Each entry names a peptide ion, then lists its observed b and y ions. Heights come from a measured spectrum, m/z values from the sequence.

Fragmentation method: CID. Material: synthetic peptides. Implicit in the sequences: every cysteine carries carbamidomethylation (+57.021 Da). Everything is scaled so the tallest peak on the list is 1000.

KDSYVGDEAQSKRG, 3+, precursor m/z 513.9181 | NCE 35
166.084 <4> b3++
180.621 <3> y3++
224.137 <9> y4++
232.140 <54> y2
244.129 <12> b2
288.167 <6> y5++
297.150 <11> b5++
323.685 <179> y6++
325.661 <5> b6++
331.161 <7> b3
360.235 <24> y3
383.174 <8> b7++
388.206 <266> y7++
445.720 <25> y8++
447.267 <136> y4
474.231 <99> y9++
483.214 <106> b9++
494.225 <28> b4
523.765 <74> y10++
547.243 <5> b10++
575.326 <89> y5
590.759 <3> b11++
593.293 <34> b5
605.297 <71> y11++
646.363 <53> y6
648.813 <432> y12++
650.314 <4> b6
706.326 <1000> y13++
732.857 <1> b13++
765.341 <117> b7
775.406 <28> y7
890.433 <6> y8
894.384 <56> b8
947.454 <38> y9
965.421 <13> b9
1046.522 <5> y10
1093.480 <3> b10
1180.512 <2> b11

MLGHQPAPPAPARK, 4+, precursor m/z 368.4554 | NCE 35
147.113 <3> y1
152.111 <1> y2++
181.452 <2> y5+++
187.629 <1> y3++
213.803 <1> y6+++
220.110 <3> b4++
236.156 <151> y4++
245.132 <78> b2
246.154 <28> y7+++
269.833 <10> y8+++
271.674 <4> y5++
284.139 <59> b5++
302.153 <42> b3
302.184 <42> y9+++
303.214 <11> y2
320.200 <84> y6++
332.665 <6> b6++
344.870 <15> y10+++
368.727 <3> y7++
374.251 <15> y3
390.556 <35> y11+++
404.245 <56> y8++
409.563 <867> y12+++
416.710 <226> b8++
439.212 <29> b4
442.236 <9> b13+++
447.258 <1000> y13+++
452.772 <155> y9++
465.237 <61> b9++
471.304 <220> y4
500.755 <105> b10++
516.801 <15> y10++
542.341 <24> y5
549.282 <1> b11++
567.271 <10> b5
584.800 <1> b12++
613.841 <1> y12++
639.394 <61> y6
664.324 <1> b6
670.383 <1> y13++
735.361 <8> b7
736.446 <16> y7
832.413 <1> b8
904.536 <1> y9

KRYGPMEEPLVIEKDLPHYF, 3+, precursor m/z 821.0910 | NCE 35
253.148 <4> b4++
282.134 <9> y4++
285.203 <9> b2
329.150 <106> y2
367.194 <10> b6++
396.190 <7> y6++
431.716 <38> b7++
448.267 <12> b3
460.237 <15> y7++
466.208 <122> y3
496.237 <108> b8++
505.288 <20> b4
544.763 <64> b9++
563.261 <294> y4
581.301 <55> y9++
601.305 <327> b10++
602.341 <30> b5
630.835 <106> y10++
650.840 <649> b11++
676.345 <145> y5
687.377 <13> y11++
707.382 <471> b12++
733.381 <113> b6
735.903 <262> y12++
771.903 <349> b13++
791.372 <180> y6
800.424 <91> y13++
835.950 <65> b14++
862.424 <185> b7
864.946 <24> y14++
893.464 <298> b15++
919.467 <198> y7
930.466 <51> y15++
950.006 <1000> b16++
978.992 <29> y16++
991.467 <469> b8
998.532 <137> b17++
1007.503 <18> y17++
1048.510 <282> y8
1067.062 <797> b18++
1088.519 <30> b9
1089.035 <30> y18++
1148.593 <122> b19++
1161.594 <317> y9
1167.085 <82> y19++
1201.603 <67> b10
1260.662 <99> y10
1300.672 <113> b11
1373.746 <19> y11
1413.756 <38> b12
1470.799 <36> y12
1542.798 <21> b13
1599.842 <1> y13
1670.893 <1> b14
1785.920 <1> b15
1859.925 <1> y15

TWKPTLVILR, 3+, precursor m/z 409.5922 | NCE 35
175.119 <39> y1
201.147 <91> y3++
208.618 <1> b3++
250.681 <196> y4++
257.145 <2> b4++
288.134 <519> b2
288.203 <519> y2
307.223 <29> y5++
307.668 <33> b5++
357.747 <5> y6++
364.211 <273> b6++
401.287 <1000> y3
406.274 <1> y7++
413.745 <31> b7++
416.229 <13> b3
470.287 <423> b8++
470.321 <423> y8++
500.355 <501> y4
513.282 <11> b4
526.829 <11> b9++
563.361 <167> y9++
613.440 <35> y5
614.330 <83> b5
714.487 <7> y6
727.414 <347> b6
811.540 <26> y7
826.482 <91> b7
939.566 <5> b8
939.635 <5> y8

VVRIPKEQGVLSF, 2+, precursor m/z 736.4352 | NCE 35
253.118 <57> y2
347.242 <7> b6++
355.245 <773> b3
366.202 <47> y3
411.763 <48> b7++
454.248 <22> y8++
465.271 <19> y4
468.329 <1000> b4
475.793 <83> b8++
502.774 <38> y9++
504.303 <72> b9++
522.292 <43> y5
553.838 <420> b10++
559.316 <64> y10++
565.382 <140> b5
610.380 <793> b11++
637.367 <113> y11++
650.351 <94> y6
653.896 <401> b12++
686.901 <50> y12++
693.477 <531> b6
779.393 <58> y7
822.520 <445> b7
907.488 <47> y8
950.578 <368> b8
1004.541 <422> y9
1007.600 <131> b9
1106.668 <394> b10
1117.625 <139> y10
1219.752 <65> b11
1273.726 <38> y11
1306.784 <5> b12
1372.795 <1> y12

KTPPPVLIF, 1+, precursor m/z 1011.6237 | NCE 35
392.254 <1> y3
588.376 <20> y5
620.377 <6> b6
685.428 <64> y6
733.461 <16> b7
782.481 <1000> y7
846.545 <66> b8
883.529 <81> y8